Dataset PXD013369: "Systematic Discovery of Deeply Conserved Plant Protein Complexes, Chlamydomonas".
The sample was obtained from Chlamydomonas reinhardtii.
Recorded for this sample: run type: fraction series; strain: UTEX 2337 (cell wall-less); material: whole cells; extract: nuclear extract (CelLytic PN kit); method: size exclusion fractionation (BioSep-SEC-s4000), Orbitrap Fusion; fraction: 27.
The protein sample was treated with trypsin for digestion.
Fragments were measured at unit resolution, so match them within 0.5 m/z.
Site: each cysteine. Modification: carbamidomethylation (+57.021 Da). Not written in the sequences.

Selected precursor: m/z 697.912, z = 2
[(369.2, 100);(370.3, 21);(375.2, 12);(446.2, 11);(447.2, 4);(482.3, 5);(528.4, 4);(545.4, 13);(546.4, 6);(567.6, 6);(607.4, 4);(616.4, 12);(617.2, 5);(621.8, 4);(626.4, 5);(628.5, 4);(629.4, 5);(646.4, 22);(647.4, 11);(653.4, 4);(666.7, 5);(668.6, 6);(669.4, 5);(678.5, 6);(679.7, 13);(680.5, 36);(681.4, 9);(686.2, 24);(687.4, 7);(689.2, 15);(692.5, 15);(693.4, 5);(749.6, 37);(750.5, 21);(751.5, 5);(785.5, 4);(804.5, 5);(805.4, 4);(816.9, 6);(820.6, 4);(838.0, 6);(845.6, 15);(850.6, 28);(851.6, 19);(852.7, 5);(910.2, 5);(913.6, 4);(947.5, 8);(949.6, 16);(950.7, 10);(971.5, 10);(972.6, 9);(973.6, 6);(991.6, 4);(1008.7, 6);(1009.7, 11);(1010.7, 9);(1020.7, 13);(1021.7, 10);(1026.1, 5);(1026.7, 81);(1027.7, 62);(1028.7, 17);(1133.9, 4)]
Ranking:
  NFLAVTGPLLPPR (near certain)
Modified residues: none; Calculated mass: 1393.8082 Da; Intensity explained: 69%; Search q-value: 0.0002; Source protein: Uncharacterized protein (CHLRE_10g463150v5, A0A2K3DC00); Observed mass: 1393.809 Da; Residues whose order the peaks leave open: N1-F2, P8-L9, P11-R13
Peak identities:
369.2: y3+
482.3: y4+
692.5: y6+
749.6: y7+
850.6: y8+
949.6: y9+
1020.7: y10+
1133.9: y11+
567.6: y11++
375.2: b3+
446.2: b4+
545.4: b5+
646.4: b6+
913.6: b9+
1026.7: b10+
528.4: b5-NH3+
628.5: b6-H2O+
629.4: b6-NH3+
1008.7: b10-H2O+
1009.7: b10-NH3+
689.2: parent-H2O++
370.3: y3+ M+1
447.2: b4+ M+1
546.4: b5+ M+1
647.4: b6+ M+1
693.4: y6+ M+1
750.5: y7+ M+1
851.6: y8+ M+1
950.7: y9+ M+1
1010.7: b10-NH3+ M+1
1021.7: y10+ M+1
1027.7: b10+ M+1